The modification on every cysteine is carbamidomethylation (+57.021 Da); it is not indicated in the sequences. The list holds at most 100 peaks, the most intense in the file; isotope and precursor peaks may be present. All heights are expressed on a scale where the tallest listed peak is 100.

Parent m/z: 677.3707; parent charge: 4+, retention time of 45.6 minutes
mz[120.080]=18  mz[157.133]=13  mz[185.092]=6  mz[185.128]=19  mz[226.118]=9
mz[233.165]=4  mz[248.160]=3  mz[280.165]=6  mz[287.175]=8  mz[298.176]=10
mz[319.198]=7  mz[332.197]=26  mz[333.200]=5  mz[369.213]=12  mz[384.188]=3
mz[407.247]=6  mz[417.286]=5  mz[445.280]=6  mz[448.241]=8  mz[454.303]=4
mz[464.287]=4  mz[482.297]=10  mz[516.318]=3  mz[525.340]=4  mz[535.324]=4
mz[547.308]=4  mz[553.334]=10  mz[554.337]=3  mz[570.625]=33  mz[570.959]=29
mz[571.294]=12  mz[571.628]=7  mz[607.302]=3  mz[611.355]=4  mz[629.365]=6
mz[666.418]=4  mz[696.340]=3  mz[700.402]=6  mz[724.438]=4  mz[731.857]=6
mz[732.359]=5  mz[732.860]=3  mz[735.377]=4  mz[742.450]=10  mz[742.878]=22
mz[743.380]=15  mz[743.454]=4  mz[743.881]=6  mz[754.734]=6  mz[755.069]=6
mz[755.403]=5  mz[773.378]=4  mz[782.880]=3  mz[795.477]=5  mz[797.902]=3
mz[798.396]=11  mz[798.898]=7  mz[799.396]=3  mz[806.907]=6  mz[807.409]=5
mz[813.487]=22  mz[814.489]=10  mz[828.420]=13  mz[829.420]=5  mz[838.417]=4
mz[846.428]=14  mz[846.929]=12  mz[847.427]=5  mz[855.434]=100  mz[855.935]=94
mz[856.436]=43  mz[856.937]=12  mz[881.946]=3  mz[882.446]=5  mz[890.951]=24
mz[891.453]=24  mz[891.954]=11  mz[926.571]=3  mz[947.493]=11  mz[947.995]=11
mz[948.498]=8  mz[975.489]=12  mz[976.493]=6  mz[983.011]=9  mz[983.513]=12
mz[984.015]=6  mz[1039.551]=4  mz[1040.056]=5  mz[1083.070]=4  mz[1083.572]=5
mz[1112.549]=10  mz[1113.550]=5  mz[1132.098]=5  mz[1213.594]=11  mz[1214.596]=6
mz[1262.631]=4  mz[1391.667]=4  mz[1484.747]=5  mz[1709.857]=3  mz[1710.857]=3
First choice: LAFLPSLALAPQGTITHFGSHVEATK
Chance of being right: 99%
Modified residues: none
Elemental formula: C125H196N32O35
Bonds covered: 19 of 25
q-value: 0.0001
Observed mass: 2705.454 Da
Stretches of unproven order: L1-A2, G13-I15, G19-H21, T25-K26
Assigned peaks: 855.434 y(16)++, 855.935 y(16)++ isotope, 856.436 y(16)++ 2nd isotope, 570.625 y(16)+++, 570.959 y(16)+++ isotope, 332.197 b(3), 890.951 y(17)++, 891.453 y(17)++ isotope, 813.487 b(8), 742.878 y(14)++, 185.128 b(2), 120.080 F immonium, 743.380 y(14)++ isotope, 846.428 y(16)-H2O++, 828.420 y(8), 157.133 a(2), 369.213 int PSLA, 983.513 y(19)++ isotope, 571.294 y(16)+++ 2nd isotope, 846.929 y(16)-H2O++ isotope, 975.489 y(9), 856.937 y(16)++ 3rd isotope, 947.493 y(18)++, 947.995 y(18)++ isotope, 891.954 y(17)++ 2nd isotope, 1213.594 y(11), 798.396 y(15)-NH3++, 742.450 b(7), 553.334 int PSLALA, 814.489 b(8) isotope, 1112.549 y(10), 482.297 int PSLAL, 298.176 int LPS, 983.011 y(19)++, 226.118 int PQ, 948.498 y(18)++ 2nd isotope, 448.241 y(4), 571.628 y(16)+++ 3rd isotope, 798.898 y(15)-NH3++ isotope, 319.198 y(3), 629.365 b(6), 754.734 y(22)+++, 984.015 y(19)++ 2nd isotope, 743.881 y(14)++ 2nd isotope, 755.069 y(22)+++ isotope, 445.280 b(4), 280.165 int LPS-H2O, 1214.596 y(11) isotope, 976.493 y(9) isotope, 185.092 int PS, 806.907 y(15)++, 1040.056 y(20)++ isotope, 333.200 b(3) isotope, 829.420 y(8) isotope, 1083.572 y(21)++ isotope, 1113.550 y(10) isotope, 847.427 y(16)-H2O++ 2nd isotope, 882.446 y(17)-NH3++, 807.409 y(15)++ isotope, 795.477 b(8)-H2O, 417.286 a(4), 755.403 y(22)+++ 2nd isotope, 1484.747 y(14), 611.355 b(6)-H2O, 1039.551 y(20)++, 547.308 y(5), 1083.070 y(21)++, 724.438 b(7)-H2O, 743.454 b(7) isotope, 1710.857 y(16) isotope, 799.396 y(15)-NH3++ 2nd isotope, 554.337 int PSLALA isotope, 384.188 int PQGT, 607.302 y(11)++, 1709.857 y(16), 926.571 b(9), 881.946 y(17)-H2O++, 248.160 y(2), 797.902 y(15)-H2O++

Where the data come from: The sample was taken from Prevotella intermedia ATCC 25611 = DSM 20706. Cells lysed and fractionated; SDS-PAGE into 12 gel segments, in-gel trypsin digestion; Dionex UHPLC with Orbitrap Fusion Lumos, FAIMS, HCD/CID/ETD/EThcD. Sample details: strain: ATCC 25611. Enzyme used for proteolysis: trypsin. Spectrometer: Orbitrap Fusion Lumos.